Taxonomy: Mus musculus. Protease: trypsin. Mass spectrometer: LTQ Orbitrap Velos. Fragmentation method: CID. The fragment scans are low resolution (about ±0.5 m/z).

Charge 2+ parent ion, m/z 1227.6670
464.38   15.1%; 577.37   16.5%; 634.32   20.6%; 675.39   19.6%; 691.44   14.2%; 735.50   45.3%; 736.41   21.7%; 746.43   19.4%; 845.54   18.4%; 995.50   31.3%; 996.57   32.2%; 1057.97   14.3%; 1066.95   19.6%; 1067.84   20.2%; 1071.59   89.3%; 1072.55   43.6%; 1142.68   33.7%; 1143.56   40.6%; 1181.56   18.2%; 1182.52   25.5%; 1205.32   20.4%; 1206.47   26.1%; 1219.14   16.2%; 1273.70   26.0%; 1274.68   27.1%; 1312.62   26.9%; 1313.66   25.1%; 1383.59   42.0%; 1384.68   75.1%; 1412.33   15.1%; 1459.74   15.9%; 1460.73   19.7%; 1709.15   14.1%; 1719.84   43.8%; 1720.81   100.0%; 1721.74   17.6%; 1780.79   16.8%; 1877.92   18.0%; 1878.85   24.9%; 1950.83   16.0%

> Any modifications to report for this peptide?
Reportable modification: yes; a TMT 6/10/11-plex tag on the N-terminus and a TMT 6/10/11-plex tag on K18.

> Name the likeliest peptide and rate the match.
[+229.1629]-SFIGTPYWMAPEVAAVEK[+229.1629]
Est. probability: 99%

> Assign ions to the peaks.
464.38 = b2, 577.37 = b3, 634.32 = b4, 675.39 = y4, 735.50 = b5, 736.41 = b5 13C, 746.43 = y5, 845.54 = y6, 995.50 = b7, 1071.59 = y8, 1072.55 = y8 13C, 1142.68 = y9, 1181.56 = b8, 1273.70 = y10, 1312.62 = b9, 1313.66 = b9 13C, 1383.59 = b10, 1459.74 = y11, 1719.84 = y13, 1877.92 = y15, 1878.85 = y15 13C

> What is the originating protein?
Mitogen-activated protein kinase kinase kinase kinase 5 (Map4k5, Q8BPM2), residues 174 to 191.